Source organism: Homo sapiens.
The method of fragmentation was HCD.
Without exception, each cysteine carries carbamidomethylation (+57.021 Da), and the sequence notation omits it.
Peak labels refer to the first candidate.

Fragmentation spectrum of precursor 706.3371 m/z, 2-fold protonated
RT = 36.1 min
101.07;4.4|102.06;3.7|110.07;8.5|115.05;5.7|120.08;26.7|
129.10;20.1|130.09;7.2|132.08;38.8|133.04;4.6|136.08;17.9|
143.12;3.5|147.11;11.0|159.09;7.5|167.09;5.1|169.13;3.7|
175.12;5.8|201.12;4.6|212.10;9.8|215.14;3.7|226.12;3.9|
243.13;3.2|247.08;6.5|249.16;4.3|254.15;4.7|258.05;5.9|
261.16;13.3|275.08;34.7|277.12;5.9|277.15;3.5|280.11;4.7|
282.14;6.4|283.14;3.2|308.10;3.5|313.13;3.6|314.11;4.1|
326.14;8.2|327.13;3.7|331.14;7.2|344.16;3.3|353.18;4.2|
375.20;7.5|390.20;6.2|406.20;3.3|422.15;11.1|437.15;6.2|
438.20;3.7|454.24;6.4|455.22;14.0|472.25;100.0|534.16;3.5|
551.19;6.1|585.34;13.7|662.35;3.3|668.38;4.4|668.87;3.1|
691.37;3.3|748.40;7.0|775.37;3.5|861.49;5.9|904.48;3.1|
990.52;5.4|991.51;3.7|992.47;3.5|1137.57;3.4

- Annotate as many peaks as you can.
  147.11 y1+; 261.16 y2+; 375.20 y3+; 472.25 y4+; 585.34 y5+; 748.40 y6+; 861.49 y7+; 990.52 y8+; 1137.57 y9+; 275.08 b2+; 422.15 b3+; 551.19 b4+; 129.10 y1-H2O+; 130.09 y1-NH3+; 454.24 y4-H2O+; 455.22 y4-NH3+; 258.05 b2-NH3+; 534.16 b4-NH3+; 247.08 a2+; 212.10 internal PN; 215.14 internal EL-CO; 243.13 internal EL; 249.16 internal LY-CO; 277.12 internal FE; 277.15 internal LY; 280.11 internal CF-CO; 308.10 internal CF; 326.14 internal PNN; 390.20 internal FEL; 406.20 internal ELY; 437.15 internal CFE; 102.06 imm(E); 120.08 imm(F); 133.04 imm(C(cam)); 136.08 imm(Y)

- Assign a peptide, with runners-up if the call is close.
  NCFELYIPNNK
Est. probability: 99%

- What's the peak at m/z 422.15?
  Assignment for m/z 422.15: b3+, i.e. the first 3 residues (NCF), charge 1+.

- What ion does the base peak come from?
  The ion at m/z 472.25 is y4+, corresponding to the last 4 residues (PNNK), charge 1+.

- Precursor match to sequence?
  The calculated m/z equals 706.3374; accordingly, the error equals -0.4 ppm.